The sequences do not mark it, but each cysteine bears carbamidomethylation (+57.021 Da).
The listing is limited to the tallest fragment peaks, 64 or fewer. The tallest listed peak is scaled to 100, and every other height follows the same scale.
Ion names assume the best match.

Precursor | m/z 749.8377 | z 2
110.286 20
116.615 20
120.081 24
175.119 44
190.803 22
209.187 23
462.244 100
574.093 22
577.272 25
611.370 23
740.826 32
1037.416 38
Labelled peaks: 175.119 (y1) | 462.244 (y3) | 577.272 (y4) | 1037.416 (b10) | 740.826 (prec-18^2) | 120.081 (immonium F)
Candidates, best first: {"GSSFQSGRDDTWR": "90%"}
Modifications: none | Calculated mass: 1497.6597 Da | Backbone bonds with an ion: 3 of 12 | Protein: Exocyst complex component 2 (EXOC2, Q96KP1) | Protein's organism: Homo sapiens | Residues the ladder does not order: G1-D9, T11-W12

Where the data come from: Sample organism: Homo sapiens. The sample: run type: fraction series; material: kidney cortex biopsy, pooled; fraction: gel slice 08. The protease used was trypsin. Mass spectrometer used: Q Exactive HF.